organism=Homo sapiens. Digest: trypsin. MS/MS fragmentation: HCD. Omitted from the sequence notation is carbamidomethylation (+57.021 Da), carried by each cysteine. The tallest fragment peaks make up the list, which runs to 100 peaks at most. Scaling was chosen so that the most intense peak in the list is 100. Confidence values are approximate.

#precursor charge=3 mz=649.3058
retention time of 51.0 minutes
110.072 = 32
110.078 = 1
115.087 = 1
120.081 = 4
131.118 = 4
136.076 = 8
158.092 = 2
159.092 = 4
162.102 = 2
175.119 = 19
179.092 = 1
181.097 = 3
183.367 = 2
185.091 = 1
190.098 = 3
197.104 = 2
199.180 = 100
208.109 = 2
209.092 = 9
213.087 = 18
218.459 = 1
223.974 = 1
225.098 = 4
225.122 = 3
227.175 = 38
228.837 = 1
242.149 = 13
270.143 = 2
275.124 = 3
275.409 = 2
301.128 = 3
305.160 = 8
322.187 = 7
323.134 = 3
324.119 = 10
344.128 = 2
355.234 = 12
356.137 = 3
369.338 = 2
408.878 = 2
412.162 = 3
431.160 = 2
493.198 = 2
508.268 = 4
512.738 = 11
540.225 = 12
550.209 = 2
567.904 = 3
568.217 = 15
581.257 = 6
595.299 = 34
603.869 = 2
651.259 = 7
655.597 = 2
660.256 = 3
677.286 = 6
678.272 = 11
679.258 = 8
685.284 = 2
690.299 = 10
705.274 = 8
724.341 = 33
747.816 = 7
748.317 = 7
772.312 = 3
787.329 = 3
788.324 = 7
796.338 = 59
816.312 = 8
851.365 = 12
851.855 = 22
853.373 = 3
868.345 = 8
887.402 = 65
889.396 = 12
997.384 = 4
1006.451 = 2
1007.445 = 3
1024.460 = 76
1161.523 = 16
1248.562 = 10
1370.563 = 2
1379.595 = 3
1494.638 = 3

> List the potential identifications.
1. LLQPDMSHHYESWFR (near certain, 99%)

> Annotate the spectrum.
{"immonium H": 110.072, "immonium F": 120.081, "immonium Y": 136.076, "y1-NH3": 158.092, "immonium W": 159.092, "y1": 175.119, "PD-CO internal": 185.091, "SH-CO internal": 197.104, "a2": 199.180, "PD internal": 213.087, "SH internal": 225.098, "b2": 227.175, "LQ internal": 242.149, "HH internal": 275.124, "HY internal": 301.128, "y2-NH3": 305.160, "y2": 322.187, "PDM internal": 344.128, "b3": 355.234, "MSH internal": 356.137, "PDMS internal": 431.160, "MSHH internal": 493.198, "y3": 508.268, "y7++": 512.738, "PDMSH internal": 568.217, "y8++": 581.257, "y4": 595.299, "y10++": 690.299, "PDMSHH internal": 705.274, "y5": 724.341, "y11++": 747.816, "y11++ M+1": 748.317, "y12-H2O++": 787.329, "y12++": 796.338, "y13-H2O++": 851.365, "y13-NH3++": 851.855, "y6": 887.402, "y7-H2O": 1006.451, "y7-NH3": 1007.445, "y7": 1024.460, "y8": 1161.523, "y9": 1248.562, "y10": 1379.595, "y11": 1494.638}

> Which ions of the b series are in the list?
b2 and b3.

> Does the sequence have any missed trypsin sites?
No missed sites.